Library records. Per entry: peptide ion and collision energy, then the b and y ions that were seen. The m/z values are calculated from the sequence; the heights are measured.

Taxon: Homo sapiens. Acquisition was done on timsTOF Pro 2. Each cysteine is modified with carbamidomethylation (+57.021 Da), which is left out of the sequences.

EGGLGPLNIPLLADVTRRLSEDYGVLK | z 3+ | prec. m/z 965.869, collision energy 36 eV
512.271	53	y9^2
579.350	31	y5
851.462	7	b9
1136.637	72	y20^2
1159.129	100	b22^2
1240.661	60	b23^2
1241.705	83	y22^2
1270.216	79	y23^2

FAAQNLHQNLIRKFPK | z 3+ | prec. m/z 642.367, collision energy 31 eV
244.166	36	y2
418.208	33	b4
512.752	27	b9^2
532.251	61	b5
640.883	47	y10^2
645.336	30	b6
697.425	55	y11^2
754.446	52	y12^2
767.934	34	b13^2
782.394	33	b7
788.514	37	y6
818.476	90	y13^2
841.468	10	b14^2
853.994	100	y14^2
889.513	37	y15^2
889.994	10	b15^2
910.453	28	b8
1015.641	38	y8
1143.700	5	y9

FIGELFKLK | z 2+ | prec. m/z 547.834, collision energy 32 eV
261.160	14	b2
318.181	13	b3
388.292	12	y3
447.224	14	b4
535.360	10	y4
560.308	10	b5
648.444	9	y5
777.487	9	y6
834.508	100	y7
835.471	5	b7
947.592	14	y8
948.555	3	b8

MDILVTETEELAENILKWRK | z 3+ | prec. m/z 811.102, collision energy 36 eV
247.075	62	b2
360.159	52	b3
473.243	61	b4
572.311	46	b5
617.388	20	y4
673.359	26	b6
730.472	18	y5
764.928	41	y12^2
815.452	43	y13^2
879.973	37	y14^2
903.449	30	b8
930.497	98	y15^2
957.599	7	y7
980.031	91	y16^2
1036.573	100	y17^2
1065.045	45	b18^2
1093.115	25	y18^2
1150.628	35	y19^2
1157.679	24	y9
1161.534	30	b10
1274.618	22	b11
1629.896	26	y13

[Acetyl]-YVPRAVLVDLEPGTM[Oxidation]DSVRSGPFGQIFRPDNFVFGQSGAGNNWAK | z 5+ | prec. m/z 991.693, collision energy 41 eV
516.747	60	y10^2
618.791	80	y12^2
632.315	29	y5
668.326	56	y13^2
689.337	80	y6
760.374	48	y7
817.395	100	y8
850.440	23	b15^2
904.427	42	y9
1032.486	40	y10
1089.507	42	y11
1205.588	28	y22^2
1236.576	20	y12
1365.681	52	b25^2

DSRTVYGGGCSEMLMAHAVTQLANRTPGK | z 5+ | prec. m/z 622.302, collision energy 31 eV
301.187	19	y3
359.167	29	b3
402.235	22	y4
418.698	28	b8^2
428.754	31	y8^2
447.209	28	b9^2
460.215	45	b4
492.783	37	y9^2
543.307	33	y10^2
559.283	100	b5
592.841	22	y11^2
628.359	23	y12^2
672.379	26	y6
696.889	13	y13^2
722.347	66	b6
732.408	33	y14^2
743.416	22	y7
779.368	56	b7
797.928	32	y15^2
836.390	27	b8
854.470	41	y16^2
856.500	21	y8
893.411	21	b9
919.990	14	y17^2
984.511	21	y18^2
984.559	11	y9
1028.027	21	y19^2
1053.442	17	b10
1062.469	31	b20^2
1085.606	16	y10
1136.553	42	y21^2
1140.474	15	b11
1184.675	10	y11

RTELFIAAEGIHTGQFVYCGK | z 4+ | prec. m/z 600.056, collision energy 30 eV
364.165	20	y3
387.199	11	b3
416.240	13	b7^2
500.283	21	b4
527.228	18	y4
598.779	19	y10^2
601.332	24	b11^2
626.297	5	y5
647.351	100	b5
655.322	7	y11^2
669.862	10	b12^2
683.832	17	y12^2
748.354	11	y13^2
748.896	10	b14^2
760.435	22	b6
773.365	10	y6
783.872	47	y14^2
812.926	6	b15^2
819.391	29	y15^2
831.472	24	b7
875.933	11	y16^2
886.460	12	b16^2
901.424	9	y7
902.509	10	b8
949.467	4	y17^2
958.445	8	y8
1059.493	6	y9
1088.573	7	b10
1196.552	5	y10
1366.657	4	y12
1495.700	6	y13

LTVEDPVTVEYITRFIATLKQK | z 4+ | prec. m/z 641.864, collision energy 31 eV
403.266	78	y3
443.250	84	b4
558.277	67	b5
603.372	98	y10^2
617.398	75	y5
655.330	54	b6
659.914	76	y11^2
688.435	64	y6
741.446	79	y12^2
754.398	74	b7
805.967	100	y13^2
855.446	44	b8
855.501	60	y14^2
906.025	78	y15^2
948.588	55	y8
955.559	69	y16^2
1004.086	87	y17^2
1061.599	65	y18^2
1126.120	61	y19^2

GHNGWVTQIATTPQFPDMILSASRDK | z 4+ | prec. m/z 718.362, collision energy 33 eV
376.677	53	b7^2
388.717	64	y7^2
440.707	69	b8^2
497.249	56	b9^2
505.273	48	y4
552.231	69	b5
576.310	30	y5
583.291	94	b11^2
616.819	100	y11^2
651.300	69	b6
663.342	71	y6
690.353	60	y12^2
752.347	49	b7
754.382	60	y13^2
776.426	42	y7
802.909	96	y14^2
853.433	74	y15^2
880.406	71	b8
903.956	56	y16^2
939.475	70	y17^2
991.465	45	b18^2
993.490	50	b9
996.017	55	y18^2
1020.551	38	y9
1064.527	34	b10
1135.578	57	y10
1165.575	43	b11
1232.630	39	y11
1266.623	42	b12
1379.699	45	y12
1604.810	34	y14

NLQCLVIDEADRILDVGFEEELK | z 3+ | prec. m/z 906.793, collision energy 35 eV
356.193	75	b3
516.224	8	b4
629.308	86	b5
647.325	50	y5
728.376	78	b6
770.893	80	b13^2
827.435	100	b14^2
841.460	98	b7
851.415	71	y7
884.949	74	b15^2
939.460	98	y16^2
950.483	29	y8
996.002	84	y17^2
1102.078	84	y19^2
1182.094	83	y20^2
1246.123	68	y21^2
1447.779	54	y12

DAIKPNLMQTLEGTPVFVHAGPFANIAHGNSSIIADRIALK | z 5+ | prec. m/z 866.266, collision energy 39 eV
506.268	69	b9^2
556.792	100	b10^2
600.419	49	y5
613.334	33	b11^2
639.346	21	b6
677.855	27	b12^2
679.394	43	y13^2
706.366	33	b13^2
752.430	50	b7
756.890	57	b14^2
786.483	22	y7
805.416	44	b15^2
854.951	13	b16^2
883.471	44	b8
899.567	21	y8
1011.529	26	b9
1012.651	39	y9
1054.584	9	y20^2
1083.095	33	y21^2
1112.577	23	b10
1118.614	37	y22^2
1186.715	12	y11
1187.143	33	y23^2
1225.661	41	b11
1236.677	42	y24^2
1310.211	26	y25^2
1354.703	28	b12
1357.780	18	y13

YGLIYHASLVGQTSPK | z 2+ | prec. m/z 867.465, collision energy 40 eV
334.176	69	b3
447.260	89	b4
617.325	45	y6
716.394	100	y7
747.382	58	b6
818.420	68	b7
829.478	45	y8
905.452	52	b8
916.510	63	y9
987.547	50	y10
1117.604	50	b10
1124.606	46	y11
1287.669	55	y12
1490.764	75	b14

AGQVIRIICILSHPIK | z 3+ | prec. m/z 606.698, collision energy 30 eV
257.124	58	b3
313.193	43	b6^2
347.716	37	y6^2
356.193	38	b4
357.250	83	y3
369.735	4	b7^2
404.258	12	y7^2
426.277	32	b8^2
484.273	45	y8^2
494.309	16	y4
506.292	58	b9^2
540.815	7	y9^2
562.834	46	b10^2
581.341	65	y5
619.376	40	b11^2
625.378	40	b6
675.408	62	y11^2
694.425	75	y6
731.422	21	b13^2
731.950	81	y12^2
738.462	42	b7
781.484	100	y13^2
807.509	43	y7
836.490	20	b15^2
845.513	41	y14^2
851.546	35	b8
874.024	33	y15^2
967.539	49	y8
1011.577	17	b9
1080.623	16	y9
1124.661	21	b10
1237.745	21	b11
1324.777	42	b12